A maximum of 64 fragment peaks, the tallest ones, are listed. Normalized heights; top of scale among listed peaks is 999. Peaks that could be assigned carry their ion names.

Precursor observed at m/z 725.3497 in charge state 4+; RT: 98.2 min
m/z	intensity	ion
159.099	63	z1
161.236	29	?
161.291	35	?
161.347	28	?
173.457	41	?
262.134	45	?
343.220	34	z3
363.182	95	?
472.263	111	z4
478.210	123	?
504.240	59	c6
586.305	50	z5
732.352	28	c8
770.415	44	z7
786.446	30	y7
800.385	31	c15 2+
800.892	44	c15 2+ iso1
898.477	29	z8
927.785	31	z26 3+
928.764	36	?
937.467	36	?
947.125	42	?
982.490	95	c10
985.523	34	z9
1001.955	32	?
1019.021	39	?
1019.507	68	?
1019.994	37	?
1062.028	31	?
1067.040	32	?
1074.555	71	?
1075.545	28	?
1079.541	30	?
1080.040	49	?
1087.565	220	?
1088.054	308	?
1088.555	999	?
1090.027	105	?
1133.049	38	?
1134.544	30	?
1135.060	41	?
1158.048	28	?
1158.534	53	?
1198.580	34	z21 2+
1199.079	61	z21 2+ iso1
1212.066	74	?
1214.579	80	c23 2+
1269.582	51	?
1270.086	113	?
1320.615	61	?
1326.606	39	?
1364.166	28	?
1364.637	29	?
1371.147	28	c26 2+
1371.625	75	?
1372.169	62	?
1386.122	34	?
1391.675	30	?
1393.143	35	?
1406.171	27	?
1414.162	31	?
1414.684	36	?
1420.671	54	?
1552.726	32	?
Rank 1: TGGSSPEVLHRPFGC[Carbamidomethyl]DAESQALNEAIR - 0.90
PTMs: carbamidomethylation on C15 | Molecular formula: C121H192N38O43S | Calculated monoisotopic mass: 2897.3726 Da | Precursor error: -1.0 ppm | Matched intensity: 20% | Source protein: Tyrosine-protein kinase ABL2 (Abl2, Q4JIM5) | Organism: Mus musculus | Precursor neutral mass: 2897.370 Da | Order taken from the database: G2-P6, E7-V8, L9-H10, R11-C15, D16-E18, A21-L22, A25-I26

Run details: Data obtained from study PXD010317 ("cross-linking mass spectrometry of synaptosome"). organism=Mus musculus. Conditions of this sample: run type: fraction series; strain: C57BL/6; material: hippocampus; extract: synaptosome fraction; treatment: DSSO cross-linking; fraction: SCX fraction 17. Cleaved with trypsin. Instrument = LTQ Orbitrap Elite; fragmentation = ETD.